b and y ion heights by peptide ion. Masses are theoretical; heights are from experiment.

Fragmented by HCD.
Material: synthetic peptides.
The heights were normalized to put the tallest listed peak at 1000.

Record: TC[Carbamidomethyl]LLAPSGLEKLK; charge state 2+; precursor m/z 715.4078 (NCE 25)
	x=262.086 y=367 b2
	x=375.170 y=467 b3
	x=488.254 y=200 b4
	x=559.291 y=200 b5
	x=584.869 y=67 y11²⁺
	x=664.884 y=67 y12²⁺
	x=871.525 y=1000 y8
	x=942.562 y=500 y9
	x=1055.646 y=267 y10
	x=1168.730 y=200 y11

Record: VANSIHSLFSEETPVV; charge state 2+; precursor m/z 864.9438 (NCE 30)
	x=171.113 y=60 b2
	x=217.155 y=90 y2
	x=314.207 y=1000 y3
	x=415.255 y=90 y4
	x=485.261 y=30 b9²⁺
	x=593.299 y=40 b11²⁺
	x=622.331 y=130 b6
	x=657.820 y=50 b12²⁺
	x=708.344 y=40 b13²⁺
	x=709.363 y=120 b7
	x=756.870 y=60 b14²⁺
	x=822.447 y=180 b8
	x=969.515 y=250 b9
	x=1056.547 y=80 b10
	x=1185.590 y=110 b11
	x=1314.632 y=160 b12
	x=1415.680 y=280 b13

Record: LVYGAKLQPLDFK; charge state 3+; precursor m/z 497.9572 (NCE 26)
	x=147.113 y=20 y1
	x=213.160 y=160 b2
	x=294.181 y=130 y2
	x=409.208 y=10 y3
	x=494.795 y=20 y8²⁺
	x=530.313 y=20 y9²⁺
	x=558.824 y=120 y10²⁺
	x=619.345 y=70 y5
	x=640.356 y=1000 y11²⁺
	x=689.890 y=90 y12²⁺
	x=747.404 y=10 y6
	x=860.488 y=30 y7

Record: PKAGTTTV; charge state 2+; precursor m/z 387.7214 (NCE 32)
	x=118.086 y=1000 y1
	x=219.134 y=790 y2
	x=226.155 y=600 b2
	x=228.134 y=50 b5²⁺
	x=297.192 y=120 b3
	x=320.182 y=290 y3
	x=329.182 y=40 b7²⁺
	x=354.214 y=70 b4
	x=455.261 y=150 b5
	x=556.309 y=310 b6
	x=657.357 y=280 b7
	x=677.383 y=130 y7

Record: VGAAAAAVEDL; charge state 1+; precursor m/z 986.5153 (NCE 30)
	x=132.102 y=50 y1
	x=228.134 y=110 b3
	x=247.129 y=40 y2
	x=299.171 y=220 b4
	x=370.208 y=430 b5
	x=376.171 y=70 y3
	x=441.246 y=840 b6
	x=475.240 y=40 y4
	x=512.283 y=1000 b7
	x=546.277 y=20 y5
	x=611.351 y=190 b8
	x=617.314 y=30 y6
	x=688.351 y=20 y7
	x=740.394 y=60 b9
	x=855.421 y=40 b10

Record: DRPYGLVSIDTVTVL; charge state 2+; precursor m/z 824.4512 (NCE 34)
	x=132.102 y=90 y1
	x=231.170 y=270 y2
	x=272.135 y=170 b2
	x=332.218 y=40 y3
	x=401.216 y=140 b7²⁺
	x=444.732 y=240 b8²⁺
	x=501.274 y=40 b9²⁺
	x=532.251 y=70 b4
	x=558.788 y=160 b10²⁺
	x=589.273 y=90 b5
	x=609.312 y=500 b11²⁺
	x=702.357 y=480 b6
	x=709.370 y=180 b13²⁺
	x=801.425 y=1000 b7
	x=888.457 y=620 b8
	x=1001.541 y=630 b9
	x=1116.568 y=980 b10
	x=1217.616 y=420 b11
	x=1316.684 y=170 b12
	x=1417.732 y=60 b13

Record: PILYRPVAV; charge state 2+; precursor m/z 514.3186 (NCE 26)
	x=189.123 y=40 y2
	x=211.144 y=520 b2
	x=324.228 y=100 b3
	x=420.261 y=70 b7²⁺
	x=455.779 y=60 b8²⁺
	x=704.409 y=280 y6
	x=817.493 y=1000 y7
	x=839.514 y=60 b7
	x=910.551 y=70 b8
	x=930.577 y=220 y8